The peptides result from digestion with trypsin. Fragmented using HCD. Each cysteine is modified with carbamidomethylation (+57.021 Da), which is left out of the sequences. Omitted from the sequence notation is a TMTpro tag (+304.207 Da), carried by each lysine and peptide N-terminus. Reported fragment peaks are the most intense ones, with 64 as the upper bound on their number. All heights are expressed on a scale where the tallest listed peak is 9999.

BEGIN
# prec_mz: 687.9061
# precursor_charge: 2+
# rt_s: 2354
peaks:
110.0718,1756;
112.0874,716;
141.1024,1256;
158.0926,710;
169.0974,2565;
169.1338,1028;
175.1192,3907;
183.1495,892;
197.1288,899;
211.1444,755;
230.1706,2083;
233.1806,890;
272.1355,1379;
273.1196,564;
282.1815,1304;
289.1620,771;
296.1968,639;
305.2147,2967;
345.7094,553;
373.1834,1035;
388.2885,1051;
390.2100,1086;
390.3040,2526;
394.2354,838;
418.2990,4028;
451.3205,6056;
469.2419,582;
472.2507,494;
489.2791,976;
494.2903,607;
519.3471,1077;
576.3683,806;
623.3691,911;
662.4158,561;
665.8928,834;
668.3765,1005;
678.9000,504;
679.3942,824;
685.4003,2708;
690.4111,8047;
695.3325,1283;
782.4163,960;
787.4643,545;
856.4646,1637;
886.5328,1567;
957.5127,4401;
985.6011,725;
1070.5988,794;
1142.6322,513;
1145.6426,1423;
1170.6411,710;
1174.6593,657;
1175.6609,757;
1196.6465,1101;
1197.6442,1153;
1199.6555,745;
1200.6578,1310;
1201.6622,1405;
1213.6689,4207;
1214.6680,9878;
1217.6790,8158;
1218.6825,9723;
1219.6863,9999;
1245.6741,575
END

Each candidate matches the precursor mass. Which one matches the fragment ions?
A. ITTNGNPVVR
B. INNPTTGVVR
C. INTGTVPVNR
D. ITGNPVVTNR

Pick D, ITGNPVVTNR. A count of matched b and y ions gives 5 for A, 3 for B, 6 for C and 14 for D.

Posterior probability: 99%
Ion assignments: imm R-NH3 112.0874, y1-NH3+ 158.0926, y1+ 175.1192, y2-NH3+ 272.1355, int TGN 273.1196, y2+ 289.1620, int PVV 296.1968, whole tag 305.2147, y3-NH3+ 373.1834, y3+ 390.2100, a1+ 390.3040, b1+ 418.2990, y4-NH3+ 472.2507, y4+ 489.2791, b2+ 519.3471, b3+ 576.3683, a4+ 662.4158, y6-NH3+ 668.3765, p-H2O++ 678.9000, p-NH3++ 679.3942, y6+ 685.4003, b4+ 690.4111, y7-NH3+ 782.4163, b5+ 787.4643, y8+ 856.4646, b6+ 886.5328, y9+ 957.5127, b7+ 985.6011